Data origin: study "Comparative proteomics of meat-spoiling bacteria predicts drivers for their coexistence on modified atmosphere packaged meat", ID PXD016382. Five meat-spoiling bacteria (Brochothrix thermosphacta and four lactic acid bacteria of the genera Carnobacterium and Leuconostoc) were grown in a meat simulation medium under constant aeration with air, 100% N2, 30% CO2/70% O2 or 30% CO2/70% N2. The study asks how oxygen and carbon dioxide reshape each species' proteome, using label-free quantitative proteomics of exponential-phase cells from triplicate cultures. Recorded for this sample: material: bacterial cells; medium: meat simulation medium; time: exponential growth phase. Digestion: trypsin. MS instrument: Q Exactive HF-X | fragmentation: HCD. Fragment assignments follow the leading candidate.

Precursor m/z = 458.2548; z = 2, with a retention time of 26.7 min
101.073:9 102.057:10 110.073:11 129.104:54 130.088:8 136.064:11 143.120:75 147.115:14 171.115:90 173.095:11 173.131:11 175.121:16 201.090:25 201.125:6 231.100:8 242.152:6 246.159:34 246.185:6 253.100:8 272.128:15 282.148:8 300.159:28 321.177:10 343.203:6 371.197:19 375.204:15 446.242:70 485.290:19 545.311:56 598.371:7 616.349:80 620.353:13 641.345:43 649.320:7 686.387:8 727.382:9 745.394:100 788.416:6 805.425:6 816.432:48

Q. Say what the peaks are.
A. 175.121: y1, 246.159: y2, 375.204: y3, 446.242: y4, 545.311: y5, 616.349: y6, 745.394: y7, 816.432: y8, 171.115: b2, 300.159: b3, 371.197: b4, 727.382: y7-H2O, 282.148: b3-H2O, 143.120: a2, 343.203: a4, 173.095: int. AE-CO, 201.090: int. AE, 242.152: int. AVA, 272.128: int. AEA, 102.057: Imm-E

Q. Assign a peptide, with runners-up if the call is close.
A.
1) VAEAVAEAR (prob. 0.99)

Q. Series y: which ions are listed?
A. y1, y2, y3, y4, y5, y6, y7 and y8.

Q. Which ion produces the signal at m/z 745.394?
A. The ion y7 gives the peak at m/z 745.394; it corresponds to the last 7 residues (EAVAEAR), charge 1+.